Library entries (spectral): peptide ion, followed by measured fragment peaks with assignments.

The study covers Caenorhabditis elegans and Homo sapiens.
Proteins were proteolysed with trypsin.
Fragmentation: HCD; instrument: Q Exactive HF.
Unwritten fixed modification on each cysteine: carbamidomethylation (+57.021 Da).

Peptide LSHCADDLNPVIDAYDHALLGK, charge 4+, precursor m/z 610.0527
169.134 : 100.0 "int(PV-CO)"; 799.306 : 86.4 "b7"; 197.129 : 61.1 "int(PV)"; 217.137 : 47.7; 977.568 : 47.0; 204.134 : 42.5 "y2"; 1102.552 : 34.3 "y10"; 201.123 : 31.3 "b2"; 229.118 : 30.3 "int(DL)"; 608.323 : 30.0 "y11++"
912.387 : 29.6 "b8"; 599.187 : 28.1; 899.428 : 28.1; 317.218 : 25.4 "y3"; 786.338 : 24.8; 494.267 : 23.5 "y9++"; 1215.638 : 22.7 "y11"; 185.165 : 22.2; 400.157 : 21.5 "b7++"; 187.108 : 20.3 "y2-NH3"
551.780 : 20.3 "y10++"; 1026.436 : 20.2 "b9"; 638.400 : 20.1 "y6"; 242.149 : 19.7; 338.182 : 19.6 "b3"; 245.131 : 19.4; 175.119 : 18.5; 753.428 : 18.5 "y7"; 684.275 : 18.1 "b6"; 686.222 : 17.1
976.569 : 16.5; 987.530 : 16.5 "y9"; 501.337 : 16.4 "y5"; 497.921 : 16.3; 232.140 : 16.2; 706.381 : 15.9 "y13++"; 916.490 : 15.4 "y8"; 471.255 : 15.0 "y13+++"; 673.255 : 14.8; 781.291 : 14.6 "b7-H2O"
475.213 : 14.2; 430.304 : 14.2 "y4"; 172.116 : 13.6; 425.237 : 13.6 "int(PVID)"; 186.123 : 13.4 "y2-H2O"; 913.375 : 13.3; 225.098 : 12.2 "int(SH)"; 848.537 : 12.1; 658.360 : 11.8; 735.440 : 11.7
621.360 : 11.7; 734.442 : 11.5; 169.098 : 11.3; 298.096 : 11.3 "int(HC)"; 491.736 : 11.3; 300.157 : 11.2 "int(IDA)"; 456.218 : 11.2; 669.293 : 11.1; 569.253 : 10.3 "b5"; 1012.514 : 10.2
462.130 : 10.1 "int(CADD)"; 498.216 : 10.0 "b4"; 228.135 : 9.9 "int(LN)"; 320.171 : 9.7 "b3-H2O"
Match confidence: confident, 99%

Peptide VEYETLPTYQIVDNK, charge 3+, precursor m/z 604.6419
136.076 : 100.0 "immonium Y"; 201.123 : 47.6 "a2"; 261.156 : 40.8 "y2"; 129.102 : 36.8 "y1-H2O"; 229.118 : 35.5 "b2"; 293.113 : 27.4 "int(EY)"; 147.113 : 26.2 "y1"; 475.254 : 24.6 "y4"; 588.338 : 21.4 "y5"; 292.130 : 17.7 "int(YQ)"
175.119 : 17.5; 185.165 : 17.1 "int(IV-CO)"; 376.147 : 17.1; 171.113 : 17.0 "int(PT-CO)"; 265.118 : 16.9 "int(TY)"; 394.161 : 16.8 "int(YET)"; 130.087 : 16.5 "y1-NH3"; 187.144 : 15.9 "int(TL-CO)"; 181.097 : 15.3 "int(PT-H2O)"; 200.140 : 14.9
490.227 : 14.7 "int(PTYQ)"; 376.186 : 13.7 "y3"; 183.113 : 13.6; 199.108 : 13.3 "int(PT)"; 699.370 : 12.3 "y6-NH3"; 879.457 : 11.8 "y7"; 228.134 : 11.2; 716.398 : 11.2 "y6"; 215.139 : 10.4 "int(TL)"; 213.087 : 10.0
199.180 : 10.0; 1077.559 : 9.9 "y9"; 226.119 : 9.8; 943.461 : 9.5; 275.102 : 9.4 "int(EY-H2O)"; 217.135 : 9.0; 990.485 : 8.7; 173.129 : 8.4; 197.129 : 8.1 "int(TL-H2O)"; 1059.555 : 8.1 "y9-H2O"
244.130 : 8.0 "y2-NH3"; 213.160 : 7.8 "int(IV)"; 505.189 : 7.8; 392.181 : 7.6 "b3"; 980.511 : 7.5 "y8"; 702.384 : 7.4 "int(PTYQIV)"; 785.395 : 7.4; 247.107 : 7.2 "int(TY-H2O)"; 159.092 : 7.2; 512.297 : 7.0
155.118 : 6.9; 735.355 : 6.7 "b6"; 344.158 : 6.2; 698.365 : 6.1; 129.066 : 6.1; 622.281 : 6.0 "b5"; 717.342 : 6.0 "b6-H2O"; 430.266 : 6.0; 618.278 : 5.9; 539.280 : 5.9 "y9++"
326.172 : 5.8; 141.102 : 5.8; 143.118 : 5.5; 341.147 : 5.4
Match confidence: confident, 99%

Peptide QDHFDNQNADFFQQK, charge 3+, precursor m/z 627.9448
184.170 : 100.0; 326.232 : 81.8; 136.076 : 46.5; 147.113 : 43.6 "y1"; 385.267 : 41.6; 263.150 : 38.1; 410.220 : 34.4; 175.120 : 32.3; 130.087 : 31.2 "y1-NH3"; 545.305 : 29.1
258.145 : 25.2 "y2-NH3"; 812.392 : 20.9 "y6"; 244.166 : 20.1; 697.366 : 19.0 "y5"; 386.202 : 17.7 "y3-NH3"; 276.132 : 14.6; 243.094 : 14.6; 385.216 : 14.5 "y3-H2O"; 235.154 : 14.1; 261.158 : 14.1
550.294 : 13.8 "y4"; 201.122 : 13.7; 187.107 : 13.7; 528.274 : 13.4; 173.128 : 13.3; 495.306 : 13.0; 370.634 : 12.9 "b6-NH3++"; 257.159 : 12.2 "y2-H2O"; 275.170 : 12.2 "y2"; 364.122 : 11.9 "b3-NH3"
361.627 : 11.8; 527.328 : 11.6; 757.284 : 11.5 "b6"; 611.307 : 11.4; 379.149 : 11.2 "b6++"; 883.424 : 10.7 "y7"; 288.202 : 10.6; 403.226 : 10.4 "y3"; 626.221 : 10.3 "b5-NH3"; 643.241 : 10.2 "b5"
387.659 : 10.1; 268.164 : 9.6; 217.080 : 9.5; 183.112 : 9.5; 740.259 : 9.3 "b6-NH3"; 523.300 : 9.3; 490.765 : 9.3; 235.106 : 9.2; 159.112 : 9.0; 197.128 : 9.0
212.103 : 8.7; 157.133 : 8.7; 169.133 : 8.6; 226.081 : 8.6 "b2-H2O"; 230.113 : 8.6; 243.134 : 8.5; 363.138 : 8.4 "b3-H2O"; 210.052 : 8.4; 186.087 : 8.3; 159.076 : 8.2
263.101 : 8.0; 554.698 : 8.0; 172.071 : 7.9; 166.159 : 7.8
Match confidence: confident, 99%

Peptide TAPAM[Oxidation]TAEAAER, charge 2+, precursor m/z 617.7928
531.749 : 100.0 "y10++"; 255.145 : 90.2; 502.282 : 90.1; 129.102 : 76.9; 169.097 : 73.8; 175.119 : 67.5 "y1"; 147.113 : 66.6; 747.366 : 62.3 "y7"; 141.102 : 56.6; 86.097 : 54.6
145.097 : 50.7 "a2"; 244.165 : 39.0; 646.318 : 38.3 "y6"; 830.403 : 37.3 "y8-CH4SO"; 499.749 : 36.8 "y10-CH4SO++"; 316.132 : 36.0 "int(PAM[Oxidation])"; 242.150 : 34.2 "a3"; 965.439 : 33.8 "y9"; 894.401 : 33.1 "y8"; 258.142 : 31.8
901.442 : 29.0 "y9-CH4SO"; 272.172 : 27.4; 228.134 : 27.2; 600.285 : 27.0; 575.281 : 26.2 "y5"; 130.086 : 24.9; 173.092 : 24.8 "b2"; 275.171 : 24.6; 200.140 : 24.6; 998.498 : 24.2 "y10-CH4SO"
446.237 : 22.4 "y4"; 599.320 : 22.1; 522.744 : 20.9 "y10-H2O++"; 215.103 : 20.3; 390.197 : 19.8; 110.072 : 18.7; 262.140 : 18.6; 376.229 : 18.5; 386.185 : 17.8; 101.072 : 16.7
260.197 : 16.7; 490.746 : 14.3; 270.146 : 13.9 "b3"; 257.162 : 13.7; 438.698 : 13.7 "y8-H2O++"; 102.055 : 13.0 "immonium E"; 187.106 : 12.8; 244.091 : 12.4; 553.338 : 11.8; 375.219 : 11.6
240.096 : 11.6; 115.086 : 11.5; 503.277 : 11.2; 201.122 : 11.0; 1062.470 : 10.6; 112.087 : 10.5 "immonium R-NH3"; 158.091 : 10.3 "y1-NH3"; 136.075 : 10.3; 229.117 : 10.2; 133.060 : 9.8
360.191 : 9.5; 474.211 : 9.3; 371.189 : 9.3; 155.081 : 9.1 "b2-H2O"
Match confidence: confident, 99%